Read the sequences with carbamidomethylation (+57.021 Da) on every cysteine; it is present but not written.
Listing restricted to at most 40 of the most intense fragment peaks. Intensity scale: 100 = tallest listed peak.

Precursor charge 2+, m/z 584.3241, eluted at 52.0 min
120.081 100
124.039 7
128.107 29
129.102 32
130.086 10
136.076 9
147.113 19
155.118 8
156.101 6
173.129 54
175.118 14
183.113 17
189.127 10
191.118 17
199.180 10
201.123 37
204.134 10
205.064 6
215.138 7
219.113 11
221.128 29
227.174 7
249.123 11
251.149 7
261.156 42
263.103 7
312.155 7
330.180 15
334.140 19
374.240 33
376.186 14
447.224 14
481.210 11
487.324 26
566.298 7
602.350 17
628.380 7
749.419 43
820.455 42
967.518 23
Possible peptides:
  VTFAFDLLGGK: 99%
Mass error: +0.1 ppm | Bond coverage: 9 of 10 | Order taken from the database: V1-T2
Fragment annotation: 120.081 (Imm-F), 173.129 (a2), 749.419 (y7), 820.455 (y8), 261.156 (y3), 201.123 (b2), 374.240 (y4), 129.102 (y1-18), 221.128 (internal TF-28), 487.324 (y5), 967.518 (y9), 147.113 (y1), 334.140 (internal AFD), 191.118 (internal FA-28), 602.350 (y6), 183.113 (b2-18), 330.180 (b3-18), 447.224 (internal AFDL), 376.186 (internal FDL), 481.210 (internal FAFD), 249.123 (internal TF), 219.113 (internal FA), 130.086 (y1-17), 199.180 (internal LL-28), 204.134 (y2), 263.103 (internal FD), 566.298 (b5), 227.174 (internal LL)

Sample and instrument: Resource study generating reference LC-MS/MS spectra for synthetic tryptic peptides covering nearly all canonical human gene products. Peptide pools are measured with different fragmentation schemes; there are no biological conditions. Recorded for this sample: run type: standard. The peptide ions were fragmented by HCD. No biological sample was used; the peptides were synthesised.